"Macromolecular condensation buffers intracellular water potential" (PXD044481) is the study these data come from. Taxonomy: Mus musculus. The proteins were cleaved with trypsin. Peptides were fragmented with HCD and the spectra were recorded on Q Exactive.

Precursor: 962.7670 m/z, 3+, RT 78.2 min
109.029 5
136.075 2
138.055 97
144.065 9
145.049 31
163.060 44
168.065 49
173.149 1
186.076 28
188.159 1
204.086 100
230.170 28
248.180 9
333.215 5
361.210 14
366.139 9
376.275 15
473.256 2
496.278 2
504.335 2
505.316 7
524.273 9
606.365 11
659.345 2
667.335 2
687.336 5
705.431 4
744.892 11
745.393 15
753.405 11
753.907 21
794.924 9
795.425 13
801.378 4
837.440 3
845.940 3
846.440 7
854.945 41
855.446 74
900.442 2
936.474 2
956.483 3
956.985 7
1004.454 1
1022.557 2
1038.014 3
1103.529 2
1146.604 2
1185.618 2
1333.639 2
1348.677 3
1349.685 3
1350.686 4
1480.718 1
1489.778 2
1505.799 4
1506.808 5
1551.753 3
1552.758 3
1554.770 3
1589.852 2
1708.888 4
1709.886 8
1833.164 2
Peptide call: (tmt)-MYYN(HexNAc2Hex6)VTEK(tmt) picked at isotope +2, probability 0.90
PTMs: a TMT 6/10/11-plex tag on the N-terminus, an N-glycan of composition HexNAc2Hex6 on N4 and a TMT 6/10/11-plex tag on K8
Chemical formula: C115[13C]8H196N14[15N]2O59S
Calculated mass: 2883.2758 Da
Share of listed intensity explained: 74%
Protein's organism: Mus musculus
Measured neutral mass: 2885.279 Da (M+2 peak)
Order taken from the database: none
Fragment matches:
m/z 136.08: Imm-Y
m/z 138.06: ox HexNAc fragment
m/z 144.07: ox HexNAc fragment
m/z 168.07: ox HexNAc-2H2O
m/z 186.08: ox HexNAc-H2O
m/z 204.09: ox HexNAc
m/z 230.17: cleaved tag
m/z 333.22: a1
m/z 361.21: b1
m/z 366.14: ox HexHexNAc
m/z 376.28: y1
m/z 496.28: a2
m/z 505.32: y2
m/z 524.27: b2
m/z 606.37: y3
m/z 659.35: a3
m/z 687.34: b3
m/z 705.43: y4
m/z 753.41: Y0^2+
m/z 753.91: Y0^2+ iso1
m/z 801.38: b4
m/z 854.95: Y1^2+
m/z 855.45: Y1^2+ iso1
m/z 900.44: b5
m/z 956.48: Y2^2+
m/z 956.99: Y2^2+ iso1
m/z 1505.80: Y0
m/z 1506.81: Y0 iso1
m/z 1708.89: Y1
m/z 1709.89: Y1 iso1